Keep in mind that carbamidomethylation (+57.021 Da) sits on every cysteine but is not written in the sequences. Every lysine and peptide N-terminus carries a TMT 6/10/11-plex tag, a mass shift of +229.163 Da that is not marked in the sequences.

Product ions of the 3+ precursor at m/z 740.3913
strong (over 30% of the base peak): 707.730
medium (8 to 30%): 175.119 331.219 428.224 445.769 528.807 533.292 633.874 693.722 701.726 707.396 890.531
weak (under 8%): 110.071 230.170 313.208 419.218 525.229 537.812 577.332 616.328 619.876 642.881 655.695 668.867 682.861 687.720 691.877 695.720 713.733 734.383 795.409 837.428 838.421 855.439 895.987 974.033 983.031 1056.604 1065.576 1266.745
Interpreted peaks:
y1: 175.119
cleaved tag: 230.170
y2-H2O: 313.208
y2: 331.219
y8-H2O²⁺: 419.218
y8²⁺: 428.224
b4²⁺: 445.769
internal-PSPGAD: 525.229
b6-H3PO4²⁺: 528.807
y10²⁺: 533.292
b7-H3PO4²⁺: 577.332
y12-H3PO4²⁺: 616.328
b8-H3PO4²⁺: 633.874
b8²⁺: 682.861
parent-H3PO4³⁺: 707.730
parent-H2O³⁺: 734.383
y8-H2O: 837.428
y8-NH3: 838.421
y8: 855.439
b4: 890.531
b14-H3PO4²⁺: 895.987
b15-H3PO4²⁺: 974.033
b6-H3PO4: 1056.604
y10: 1065.576
b8-H3PO4: 1266.745
Possible identities:
- SSKEPS[Phospho]PIPSPGADRR	high
Modified residues: phosphorylation on S6; Calculated mass: 2218.1513 Da; Cleavages seen: 5 of 15; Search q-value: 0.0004; Protein: Spectrin beta chain (sptbn1, A0AB13A3L2); Position in protein: 2068-2083; Protein's organism: Danio rerio; Neutral mass: 2218.152 Da; Order not fixed by the main ion series: S1-E4, P5-S6, P7-I8, P9-D14

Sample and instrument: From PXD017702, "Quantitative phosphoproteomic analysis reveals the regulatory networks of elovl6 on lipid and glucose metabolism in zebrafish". The biological source of the sample is Danio rerio. The study asks how loss of the fatty acid elongase elovl6 rewires lipid and glucose metabolism in zebrafish liver. Livers of wild-type and elovl6 knockout fish (three fish pooled per sample, three samples per genotype) were analysed by transcriptomics, TMT proteomics and TMT phosphoproteomics. These runs are high-pH fractions of one TMT-labelled, phosphopeptide-enriched pool holding both genotypes. The sample: material: liver; extract: IMAC phosphopeptide enrichment; tmt mix: wild type and elovl6 knockout livers. Proteolysis was carried out with trypsin. The mass spectrometer used was Q Exactive Plus, with HCD as the fragmentation method.